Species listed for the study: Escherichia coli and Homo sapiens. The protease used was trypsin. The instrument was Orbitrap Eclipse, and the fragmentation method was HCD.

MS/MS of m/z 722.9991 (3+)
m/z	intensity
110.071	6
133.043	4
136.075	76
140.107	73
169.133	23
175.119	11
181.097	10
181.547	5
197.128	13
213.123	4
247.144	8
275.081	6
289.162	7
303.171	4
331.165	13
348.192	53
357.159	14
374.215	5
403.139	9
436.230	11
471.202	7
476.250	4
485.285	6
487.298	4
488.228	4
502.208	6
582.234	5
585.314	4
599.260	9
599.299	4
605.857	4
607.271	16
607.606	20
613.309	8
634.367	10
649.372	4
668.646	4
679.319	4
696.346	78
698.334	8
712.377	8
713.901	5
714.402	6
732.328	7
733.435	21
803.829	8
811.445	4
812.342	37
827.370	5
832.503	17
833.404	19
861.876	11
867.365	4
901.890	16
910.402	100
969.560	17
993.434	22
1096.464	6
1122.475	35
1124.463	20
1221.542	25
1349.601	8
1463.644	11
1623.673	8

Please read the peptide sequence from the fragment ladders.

Neutral precursor mass: 2165.975 Da, from m/z 722.9991 at charge 3+.

Reading the y ions from the C-terminus, with water plus a proton (19.018) as the start:
y1 175.119: +156.101 = R
y2 289.162: +114.043 = N
y3 436.230: +147.068 = F
y5 696.346: +260.116 = a gap that fits L/I + M(+15.99), or P + Y (order open)
y6 833.404: +137.058 = H
y7 993.434: +160.030 = C(+57.02)
y8 1122.475: +129.041 = E
y9 1221.542: +99.067 = V
y10 1349.601: +128.059 = Q
y11 1463.644: +114.043 = N
y12 1623.673: +160.029 = C(+57.02)
From the final y ion to the full peptide (MH+): 543.31 = residues not identified by this step

Together the steps give [543.31]C[+57.0215]NQVEC[+57.0215]H[260.116]FNR, with each open stretch written as its mass.

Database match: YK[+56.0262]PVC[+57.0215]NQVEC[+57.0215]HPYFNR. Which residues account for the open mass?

YK[+56.0262]PV accounts for the 543.31 gap (calc. 543.306).
PY accounts for the 260.116 gap (calc. 260.116).
The whole peptide comes to 2165.978 Da, against 2165.975 measured.

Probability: 90%
Annotation: 175.119 [y(1)], 289.162 [y(2)], 436.230 [y(3)], 696.346 [y(5)], 833.404 [y(6)], 993.434 [y(7)], 1122.475 [y(8)], 1221.542 [y(9)], 1349.601 [y(10)], 1463.644 [y(11)], 732.328 [y(11)++], 1623.673 [y(12)], 812.342 [y(12)++], 861.876 [y(13)++], 910.402 [y(14)++], 607.271 [y(14)+++], 668.646 [y(15)+++], 348.192 [b(2)], 679.319 [y(5)-NH3], 803.829 [y(12)-NH3++], 901.890 [y(14)-NH3++], 331.165 [b(2)-NH3], 169.133 [internal PV-CO], 197.128 [internal PV], 275.081 [internal C[+57.0215]N], 357.159 [internal PVC[+57.0215]], 403.139 [internal C[+57.0215]NQ], 471.202 [internal PVC[+57.0215]N], 502.208 [internal VC[+57.0215]NQ], 599.260 [internal PVC[+57.0215]NQ], 110.071 [imm(H)], 133.043 [imm(C(cam))], 136.075 [imm(Y)], 607.606 [y(14)+++ isotope]